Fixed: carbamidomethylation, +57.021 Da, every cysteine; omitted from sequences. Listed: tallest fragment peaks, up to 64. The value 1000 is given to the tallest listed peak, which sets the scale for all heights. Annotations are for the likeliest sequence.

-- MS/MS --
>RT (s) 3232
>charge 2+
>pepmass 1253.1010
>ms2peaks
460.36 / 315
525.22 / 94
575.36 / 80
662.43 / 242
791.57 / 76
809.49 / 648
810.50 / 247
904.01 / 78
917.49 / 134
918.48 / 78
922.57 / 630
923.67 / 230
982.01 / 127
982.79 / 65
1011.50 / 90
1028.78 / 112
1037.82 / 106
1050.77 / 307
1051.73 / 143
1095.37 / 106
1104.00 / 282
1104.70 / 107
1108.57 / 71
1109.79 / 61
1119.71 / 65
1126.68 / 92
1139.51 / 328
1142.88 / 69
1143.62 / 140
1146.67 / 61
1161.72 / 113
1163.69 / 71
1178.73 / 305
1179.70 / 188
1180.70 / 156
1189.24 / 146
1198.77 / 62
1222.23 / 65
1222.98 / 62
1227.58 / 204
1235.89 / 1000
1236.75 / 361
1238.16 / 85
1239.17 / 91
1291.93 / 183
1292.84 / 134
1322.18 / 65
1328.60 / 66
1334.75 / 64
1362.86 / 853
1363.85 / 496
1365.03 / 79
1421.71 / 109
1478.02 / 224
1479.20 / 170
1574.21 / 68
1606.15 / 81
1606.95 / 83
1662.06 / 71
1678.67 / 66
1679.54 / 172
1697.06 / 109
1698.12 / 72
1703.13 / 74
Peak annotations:
ion	m/z
y4+	460.36
y5+	575.36
y6+	662.43
y7+	809.49
y8+	922.57
y9+	1050.77
y10+	1178.73
y11+	1291.93
y12+	1362.86
y13+	1478.02
y16++	917.49
y17++	982.01
y20++	1139.51
b10+	1143.62
y7-H2O+	791.57
y10-NH3+	1161.72
y18-H2O++	1037.82
b5-H2O+	525.22
b9-NH3+	1011.50
y7+ isotope	810.50
y8+ isotope	923.67
y9+ isotope	1051.73
y10+ isotope	1179.70
y11+ isotope	1292.84
y12+ isotope	1363.85
y13+ isotope	1479.20
Call: EVANEENNQDALQKLFSDIATR, high
Chemical formula: C105H169N31O40; Calculated mass: 2504.2143 Da; Precursor mass error: -10.7 ppm; Intensity explained: 58%; Backbone bonds with an ion: 13 of 21; From protein: Large ribosomal subunit protein bL17 (rplQ, P20277); Residues: 69-90; Termini: one end was not made by the enzyme

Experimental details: The biological source of the sample is Bacillus subtilis subsp. subtilis str. 168. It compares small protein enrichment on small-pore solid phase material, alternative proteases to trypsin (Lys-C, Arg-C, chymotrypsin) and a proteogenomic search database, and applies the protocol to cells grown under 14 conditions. Conditions of this sample: strain: 168 trp+; material: cells (intracellular proteins); extract: Arg-C digest; method: LTQ Orbitrap Elite, CID. The digesting enzyme was trypsin. Fragmentation was carried out by CID. The fragment scans are low resolution (about ±0.5 m/z).